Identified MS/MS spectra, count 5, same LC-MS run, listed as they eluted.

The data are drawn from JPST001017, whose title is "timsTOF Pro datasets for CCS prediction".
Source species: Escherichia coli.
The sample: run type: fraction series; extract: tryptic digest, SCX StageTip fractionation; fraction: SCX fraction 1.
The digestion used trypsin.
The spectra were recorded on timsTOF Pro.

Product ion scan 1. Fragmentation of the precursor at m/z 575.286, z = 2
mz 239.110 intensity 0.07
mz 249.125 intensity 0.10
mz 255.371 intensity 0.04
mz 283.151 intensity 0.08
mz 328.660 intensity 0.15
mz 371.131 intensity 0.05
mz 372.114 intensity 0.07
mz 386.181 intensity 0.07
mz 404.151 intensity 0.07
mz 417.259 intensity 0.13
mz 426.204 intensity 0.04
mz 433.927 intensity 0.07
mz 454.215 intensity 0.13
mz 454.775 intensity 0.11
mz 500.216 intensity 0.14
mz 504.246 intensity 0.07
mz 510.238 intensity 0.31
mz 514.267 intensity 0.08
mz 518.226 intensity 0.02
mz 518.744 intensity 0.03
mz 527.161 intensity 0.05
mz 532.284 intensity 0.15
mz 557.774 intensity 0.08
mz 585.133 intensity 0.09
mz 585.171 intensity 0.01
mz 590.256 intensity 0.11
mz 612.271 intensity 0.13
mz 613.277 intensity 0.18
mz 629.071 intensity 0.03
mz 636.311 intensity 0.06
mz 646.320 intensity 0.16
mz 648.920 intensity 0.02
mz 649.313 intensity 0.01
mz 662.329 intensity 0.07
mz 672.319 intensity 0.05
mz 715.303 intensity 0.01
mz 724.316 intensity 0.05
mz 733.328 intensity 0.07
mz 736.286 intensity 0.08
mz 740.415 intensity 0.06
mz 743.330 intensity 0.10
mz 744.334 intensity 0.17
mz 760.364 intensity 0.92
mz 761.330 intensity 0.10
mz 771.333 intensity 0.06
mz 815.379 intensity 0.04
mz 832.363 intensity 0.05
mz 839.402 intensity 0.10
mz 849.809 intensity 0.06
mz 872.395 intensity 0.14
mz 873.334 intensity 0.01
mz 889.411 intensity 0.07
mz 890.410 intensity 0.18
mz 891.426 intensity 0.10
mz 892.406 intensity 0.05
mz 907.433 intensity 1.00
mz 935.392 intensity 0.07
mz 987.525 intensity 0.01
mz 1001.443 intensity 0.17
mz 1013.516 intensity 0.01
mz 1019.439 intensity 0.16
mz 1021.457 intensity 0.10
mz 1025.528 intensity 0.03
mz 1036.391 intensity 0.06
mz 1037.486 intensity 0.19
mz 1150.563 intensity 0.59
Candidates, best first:
* LEFNNDNRK | very strong
Calculated mass: 1148.5574 Da
Neutral mass: 1148.557 Da
Order taken from the database: N7-K9
Peak identities:
417.259: y3
532.284: y4
646.320: y5
760.364: y6
907.433: y7
454.215: y7 2+
518.744: y8 2+
504.246: b4
733.328: b6
514.267: y4-H2O
743.330: y6-NH3
889.411: y7-H2O
890.410: y7-NH3
1019.439: y8-NH3
510.238: y8-NH3 2+
715.303: b6-H2O
386.181: internal-DNR

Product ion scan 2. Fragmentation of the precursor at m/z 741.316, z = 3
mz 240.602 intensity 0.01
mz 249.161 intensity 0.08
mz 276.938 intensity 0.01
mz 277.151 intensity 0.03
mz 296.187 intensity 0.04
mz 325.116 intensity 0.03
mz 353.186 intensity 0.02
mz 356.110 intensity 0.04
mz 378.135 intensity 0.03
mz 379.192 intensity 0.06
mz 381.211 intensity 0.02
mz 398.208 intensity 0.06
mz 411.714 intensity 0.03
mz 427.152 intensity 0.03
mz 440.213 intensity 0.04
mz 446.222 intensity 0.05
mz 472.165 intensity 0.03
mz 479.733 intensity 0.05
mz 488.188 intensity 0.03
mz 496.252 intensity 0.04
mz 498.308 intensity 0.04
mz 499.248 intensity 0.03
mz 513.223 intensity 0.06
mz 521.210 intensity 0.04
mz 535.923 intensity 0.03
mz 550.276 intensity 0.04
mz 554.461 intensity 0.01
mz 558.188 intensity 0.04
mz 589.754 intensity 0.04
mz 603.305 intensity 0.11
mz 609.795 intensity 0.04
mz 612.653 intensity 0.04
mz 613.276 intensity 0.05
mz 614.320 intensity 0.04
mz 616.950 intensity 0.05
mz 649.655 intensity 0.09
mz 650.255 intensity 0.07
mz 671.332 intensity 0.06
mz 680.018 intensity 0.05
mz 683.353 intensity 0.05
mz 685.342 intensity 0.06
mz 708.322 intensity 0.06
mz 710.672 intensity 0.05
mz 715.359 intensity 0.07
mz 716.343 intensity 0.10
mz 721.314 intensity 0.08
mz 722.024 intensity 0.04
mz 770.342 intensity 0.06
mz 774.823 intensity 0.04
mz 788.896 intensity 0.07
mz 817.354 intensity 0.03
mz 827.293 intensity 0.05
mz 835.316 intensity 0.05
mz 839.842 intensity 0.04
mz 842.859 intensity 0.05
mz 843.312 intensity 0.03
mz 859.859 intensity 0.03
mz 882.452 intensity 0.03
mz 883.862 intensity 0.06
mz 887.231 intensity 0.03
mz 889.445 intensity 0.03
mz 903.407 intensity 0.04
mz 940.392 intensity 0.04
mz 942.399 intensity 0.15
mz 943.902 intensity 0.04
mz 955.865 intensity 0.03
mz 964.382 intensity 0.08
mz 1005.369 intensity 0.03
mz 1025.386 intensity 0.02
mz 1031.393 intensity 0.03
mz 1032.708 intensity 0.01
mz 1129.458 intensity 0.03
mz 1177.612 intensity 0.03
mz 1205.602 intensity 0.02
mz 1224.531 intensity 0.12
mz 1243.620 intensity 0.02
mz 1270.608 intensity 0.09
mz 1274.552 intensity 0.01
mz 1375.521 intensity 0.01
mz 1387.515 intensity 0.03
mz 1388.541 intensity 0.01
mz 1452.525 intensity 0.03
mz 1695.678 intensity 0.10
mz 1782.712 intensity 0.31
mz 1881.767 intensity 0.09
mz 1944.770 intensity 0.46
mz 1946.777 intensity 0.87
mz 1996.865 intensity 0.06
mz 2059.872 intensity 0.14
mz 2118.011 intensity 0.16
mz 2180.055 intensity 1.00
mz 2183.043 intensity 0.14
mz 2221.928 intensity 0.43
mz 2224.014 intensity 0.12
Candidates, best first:
* YLYSM[Oxidation]GEHPSTSDQDNSFK | strong
Calculated mass: 2220.9270 Da
Neutral mass: 2220.926 Da
Order taken from the database: Y1-L2, G6-H8, P9-T11, S12-N16, S17-K19
Peak identities:
381.211: y3
940.392: y8
613.276: y11 2+
774.823: y14 2+
1695.678: y15
1782.712: y16
277.151: b2
440.213: b3
721.314: y6-NH3
839.842: y15-NH3 2+
1881.767: y17-CH4SO
964.382: y17-H2O 2+
955.865: b17-H2O 2+
249.161: a2
2221.928: precursor

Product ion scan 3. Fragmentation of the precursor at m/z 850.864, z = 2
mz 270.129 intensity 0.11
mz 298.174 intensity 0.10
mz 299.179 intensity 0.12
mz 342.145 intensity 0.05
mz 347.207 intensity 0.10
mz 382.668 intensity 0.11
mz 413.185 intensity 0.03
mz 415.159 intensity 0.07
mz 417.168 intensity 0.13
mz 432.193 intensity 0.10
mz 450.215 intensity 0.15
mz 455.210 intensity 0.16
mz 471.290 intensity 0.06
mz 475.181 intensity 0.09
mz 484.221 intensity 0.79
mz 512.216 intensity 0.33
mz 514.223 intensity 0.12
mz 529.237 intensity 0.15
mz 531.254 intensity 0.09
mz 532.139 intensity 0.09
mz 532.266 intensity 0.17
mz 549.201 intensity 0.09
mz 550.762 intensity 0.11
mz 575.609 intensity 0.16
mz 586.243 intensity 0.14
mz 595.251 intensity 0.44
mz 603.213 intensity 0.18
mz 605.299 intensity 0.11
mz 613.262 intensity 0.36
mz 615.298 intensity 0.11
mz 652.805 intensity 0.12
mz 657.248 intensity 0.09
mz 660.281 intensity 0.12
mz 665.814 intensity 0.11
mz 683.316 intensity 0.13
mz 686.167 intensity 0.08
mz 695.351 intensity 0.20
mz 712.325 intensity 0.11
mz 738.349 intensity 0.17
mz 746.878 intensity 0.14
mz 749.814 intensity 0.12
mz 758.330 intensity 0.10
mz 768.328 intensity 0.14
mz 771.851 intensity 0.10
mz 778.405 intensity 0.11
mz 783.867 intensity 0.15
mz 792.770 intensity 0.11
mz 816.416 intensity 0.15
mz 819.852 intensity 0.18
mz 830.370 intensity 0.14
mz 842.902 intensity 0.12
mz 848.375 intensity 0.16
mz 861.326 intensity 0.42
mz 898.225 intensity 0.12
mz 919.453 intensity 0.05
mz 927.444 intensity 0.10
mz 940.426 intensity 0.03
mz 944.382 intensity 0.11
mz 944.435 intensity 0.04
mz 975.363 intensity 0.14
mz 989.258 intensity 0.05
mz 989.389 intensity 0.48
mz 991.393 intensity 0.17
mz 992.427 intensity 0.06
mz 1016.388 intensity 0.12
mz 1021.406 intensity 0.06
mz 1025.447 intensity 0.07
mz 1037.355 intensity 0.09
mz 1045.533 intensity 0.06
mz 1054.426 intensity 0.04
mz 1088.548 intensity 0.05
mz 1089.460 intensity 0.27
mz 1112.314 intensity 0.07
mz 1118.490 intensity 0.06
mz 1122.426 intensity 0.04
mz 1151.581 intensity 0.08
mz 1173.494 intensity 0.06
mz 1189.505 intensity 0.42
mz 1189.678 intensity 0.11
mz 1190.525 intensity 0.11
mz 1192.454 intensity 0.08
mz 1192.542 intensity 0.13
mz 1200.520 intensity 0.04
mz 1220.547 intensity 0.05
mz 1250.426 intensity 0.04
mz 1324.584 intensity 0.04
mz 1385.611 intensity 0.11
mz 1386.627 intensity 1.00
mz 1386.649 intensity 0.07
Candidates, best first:
* [Gln->pyro-Glu]-QGM[Oxidation]PVTVQFGDEAGHE | very strong
Calculated mass: 1699.7148 Da
Neutral mass: 1699.713 Da
Order taken from the database: Q1-M3, P4-V5, F9-G10, D11-E12, G14-E16
Peak identities:
342.145: y3
413.185: y4
657.248: y6
861.326: y8
989.389: y9
1189.505: y11
595.251: y11 2+
1385.611: y13
512.216: b5
613.262: b6
712.325: b7
586.243: y11-H2O 2+
758.330: y14-NH3 2+
768.328: b15-H2O 2+
484.221: a5
298.174: internal-PVT

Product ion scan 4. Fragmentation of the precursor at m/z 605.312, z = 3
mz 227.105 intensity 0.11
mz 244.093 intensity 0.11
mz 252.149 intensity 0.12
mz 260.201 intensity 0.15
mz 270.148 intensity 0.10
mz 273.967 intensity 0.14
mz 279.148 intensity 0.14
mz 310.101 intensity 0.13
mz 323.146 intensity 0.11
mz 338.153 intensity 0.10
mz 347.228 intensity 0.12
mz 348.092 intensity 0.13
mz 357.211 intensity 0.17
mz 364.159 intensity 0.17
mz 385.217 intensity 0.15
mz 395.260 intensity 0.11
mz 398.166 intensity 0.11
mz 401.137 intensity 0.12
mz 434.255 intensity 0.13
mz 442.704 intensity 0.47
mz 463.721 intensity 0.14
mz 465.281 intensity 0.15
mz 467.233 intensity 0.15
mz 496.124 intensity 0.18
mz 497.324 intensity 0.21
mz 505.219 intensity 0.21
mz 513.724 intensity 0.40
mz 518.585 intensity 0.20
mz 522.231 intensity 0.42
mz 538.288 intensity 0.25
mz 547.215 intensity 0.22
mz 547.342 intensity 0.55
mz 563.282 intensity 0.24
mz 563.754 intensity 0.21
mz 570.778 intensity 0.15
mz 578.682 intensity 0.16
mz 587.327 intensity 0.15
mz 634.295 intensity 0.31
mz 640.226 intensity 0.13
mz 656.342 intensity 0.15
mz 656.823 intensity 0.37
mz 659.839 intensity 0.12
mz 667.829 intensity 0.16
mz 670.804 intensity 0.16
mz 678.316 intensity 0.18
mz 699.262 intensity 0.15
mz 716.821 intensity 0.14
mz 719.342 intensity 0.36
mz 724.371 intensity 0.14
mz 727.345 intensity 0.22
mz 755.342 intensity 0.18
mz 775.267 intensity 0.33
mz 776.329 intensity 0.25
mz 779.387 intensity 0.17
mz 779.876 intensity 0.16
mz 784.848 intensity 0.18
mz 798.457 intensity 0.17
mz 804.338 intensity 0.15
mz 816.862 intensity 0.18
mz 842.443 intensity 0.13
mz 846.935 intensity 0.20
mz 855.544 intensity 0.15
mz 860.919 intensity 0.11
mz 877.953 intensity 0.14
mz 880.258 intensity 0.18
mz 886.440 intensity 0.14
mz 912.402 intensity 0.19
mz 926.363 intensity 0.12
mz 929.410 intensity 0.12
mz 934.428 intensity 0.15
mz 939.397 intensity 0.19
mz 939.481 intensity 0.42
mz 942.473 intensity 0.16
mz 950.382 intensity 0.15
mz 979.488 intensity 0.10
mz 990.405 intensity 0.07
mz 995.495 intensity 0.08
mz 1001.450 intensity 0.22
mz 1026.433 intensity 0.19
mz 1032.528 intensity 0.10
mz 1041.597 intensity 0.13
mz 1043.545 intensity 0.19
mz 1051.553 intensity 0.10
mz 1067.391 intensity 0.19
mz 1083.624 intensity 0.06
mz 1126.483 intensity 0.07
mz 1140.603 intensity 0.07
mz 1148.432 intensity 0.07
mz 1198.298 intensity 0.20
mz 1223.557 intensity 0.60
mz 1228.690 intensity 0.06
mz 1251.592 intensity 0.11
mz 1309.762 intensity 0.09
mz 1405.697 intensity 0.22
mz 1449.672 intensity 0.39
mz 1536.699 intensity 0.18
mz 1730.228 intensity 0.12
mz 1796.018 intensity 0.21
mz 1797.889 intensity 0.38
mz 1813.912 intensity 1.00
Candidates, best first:
* SDFPRGDHNQLISSIK | strong
Calculated mass: 1812.9119 Da
Neutral mass: 1812.914 Da
Order taken from the database: S1-H8, Q10-L11, I15-K16
Peak identities:
260.201: y2
347.228: y3
434.255: y4
547.342: y5
912.402: b8
1026.433: b9
513.724: b9 2+
634.295: b11 2+
505.219: b9-NH3 2+
1449.672: b13-H2O
1536.699: b14-H2O
1813.912: precursor

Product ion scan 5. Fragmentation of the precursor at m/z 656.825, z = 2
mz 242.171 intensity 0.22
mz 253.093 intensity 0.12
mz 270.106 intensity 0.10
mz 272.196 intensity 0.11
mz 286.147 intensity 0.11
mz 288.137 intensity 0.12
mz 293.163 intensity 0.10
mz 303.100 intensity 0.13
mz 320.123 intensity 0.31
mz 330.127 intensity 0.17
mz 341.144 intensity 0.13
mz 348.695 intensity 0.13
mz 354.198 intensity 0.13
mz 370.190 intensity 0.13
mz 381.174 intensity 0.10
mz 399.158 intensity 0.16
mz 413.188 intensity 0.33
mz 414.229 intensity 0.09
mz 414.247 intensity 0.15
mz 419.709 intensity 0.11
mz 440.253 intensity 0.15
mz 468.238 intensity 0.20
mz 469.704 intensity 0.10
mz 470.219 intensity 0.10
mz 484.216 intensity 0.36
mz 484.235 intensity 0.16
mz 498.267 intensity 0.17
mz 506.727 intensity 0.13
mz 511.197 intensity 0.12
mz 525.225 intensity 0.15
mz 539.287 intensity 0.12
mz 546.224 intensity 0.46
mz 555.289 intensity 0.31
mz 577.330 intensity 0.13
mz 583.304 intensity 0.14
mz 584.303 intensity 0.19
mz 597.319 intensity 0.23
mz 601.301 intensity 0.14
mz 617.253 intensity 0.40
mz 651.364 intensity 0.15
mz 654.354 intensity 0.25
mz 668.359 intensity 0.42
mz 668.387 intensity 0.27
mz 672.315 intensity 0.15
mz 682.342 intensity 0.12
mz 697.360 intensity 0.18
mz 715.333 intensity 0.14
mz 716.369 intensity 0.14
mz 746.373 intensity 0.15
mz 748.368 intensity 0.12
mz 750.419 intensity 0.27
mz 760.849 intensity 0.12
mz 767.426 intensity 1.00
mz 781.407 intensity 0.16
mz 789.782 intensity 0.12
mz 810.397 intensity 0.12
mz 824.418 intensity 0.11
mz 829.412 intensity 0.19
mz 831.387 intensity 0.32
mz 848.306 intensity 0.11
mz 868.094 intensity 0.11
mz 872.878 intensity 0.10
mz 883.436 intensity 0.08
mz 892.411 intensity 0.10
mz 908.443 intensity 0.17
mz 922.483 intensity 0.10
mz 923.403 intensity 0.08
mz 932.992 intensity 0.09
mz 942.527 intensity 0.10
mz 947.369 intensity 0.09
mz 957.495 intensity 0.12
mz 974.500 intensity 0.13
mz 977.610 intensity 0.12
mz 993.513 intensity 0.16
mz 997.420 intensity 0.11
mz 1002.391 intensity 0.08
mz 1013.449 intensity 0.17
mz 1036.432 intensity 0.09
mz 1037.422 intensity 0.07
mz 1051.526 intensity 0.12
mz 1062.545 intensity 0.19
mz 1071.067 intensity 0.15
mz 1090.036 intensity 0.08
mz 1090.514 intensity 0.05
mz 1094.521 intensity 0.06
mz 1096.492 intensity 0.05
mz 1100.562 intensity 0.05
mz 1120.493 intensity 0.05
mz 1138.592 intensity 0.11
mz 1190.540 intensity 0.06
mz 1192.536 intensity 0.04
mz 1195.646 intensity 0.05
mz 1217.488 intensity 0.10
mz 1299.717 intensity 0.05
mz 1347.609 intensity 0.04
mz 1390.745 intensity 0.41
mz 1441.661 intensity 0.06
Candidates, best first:
* LVSPEGLAPEWD | strong
Calculated mass: 1311.6347 Da
Neutral mass: 1311.635 Da
Order taken from the database: L1-S3, P4-G6, P9-E10, W11-D12
Peak identities:
320.123: y2
617.253: y5
1013.449: y9
583.304: b6
767.426: b8
993.513: b10
272.196: a3